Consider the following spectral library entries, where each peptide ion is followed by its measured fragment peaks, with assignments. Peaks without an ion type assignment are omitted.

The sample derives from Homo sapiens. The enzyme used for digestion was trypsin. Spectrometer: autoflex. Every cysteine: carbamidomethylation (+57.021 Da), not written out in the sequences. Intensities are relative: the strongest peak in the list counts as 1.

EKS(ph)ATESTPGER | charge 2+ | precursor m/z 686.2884
240.13;0.055 = b2-H2O
327.16;0.050 = b3-H3PO4
458.23;0.095 = y4
559.28;0.050 = y5
579.21;0.100 = b5-H2O
628.30;0.065 = y6-H2O
629.29;0.052 = y6-NH3
637.30;0.700 = parent-H3PO4^2
646.32;0.105 = y6
677.28;1.000 = parent-H2O^2
775.35;0.095 = y7
816.37;0.050 = b8-H3PO4
876.40;0.157 = y8
947.45;0.069 = y9
1016.46;0.174 = y10-H3PO4
1114.43;0.052 = y10
1115.44;0.066 = y10 13C
Posterior probability: 0.99

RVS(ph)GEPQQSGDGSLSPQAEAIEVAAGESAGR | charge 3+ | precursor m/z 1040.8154
390.21;0.192 = y4
426.20;0.184 = internal-PQAE
497.23;0.144 = internal-PQAEA
511.26;0.093 = b5-H3PO4
519.25;0.119 = y5
576.27;0.681 = y6
609.24;0.738 = b5
610.32;0.100 = internal-PQAEAI
647.31;0.740 = y7
674.27;0.082 = b13-H2O^2
674.76;0.085 = b13-NH3^2
683.28;0.077 = b13^2
683.77;0.092 = b13^2 13C
718.35;1.000 = y8
730.81;0.078 = b14-H2O^2
731.31;0.117 = b14-NH3^2
734.34;0.098 = b15-H3PO4^2
769.87;0.108 = y16-NH3^2
774.82;0.096 = b15-NH3^2
778.39;0.946 = y16^2
783.33;0.178 = b15^2
783.83;0.243 = b15^2 13C
817.41;0.608 = y9
821.90;0.307 = y17^2
834.35;0.179 = b7
895.89;0.086 = b17^2
896.38;0.106 = b17^2 13C
931.40;0.137 = b18^2
946.46;0.938 = y10
946.93;0.085 = b19-H3PO4^2
962.41;0.194 = b8
982.45;0.123 = b20-H3PO4^2
995.93;0.148 = b19^2
996.43;0.207 = b19^2 13C
1022.94;0.089 = b20-NH3^2
1031.44;0.274 = b20^2
1035.14;0.121 = parent-NH3^3
1049.44;0.114 = b9
1059.54;0.457 = y11
1087.99;0.182 = b21^2
1130.58;0.364 = y12
1152.51;0.136 = b22^2
1153.01;0.214 = b22^2 13C
1202.04;0.106 = b23^2
1221.49;0.077 = b11
1222.48;0.098 = b11 13C
1237.56;0.074 = b24^2
1256.59;0.109 = y26^2
1259.62;0.194 = y13
1330.66;0.172 = y14
1478.63;0.107 = b14
1479.62;0.126 = b14 13C
1547.65;0.085 = b15-H2O
1548.64;0.100 = b15-H2O 13C
1555.77;0.179 = y16
1565.66;0.145 = b15
1566.65;0.170 = b15 13C
Posterior probability: 0.99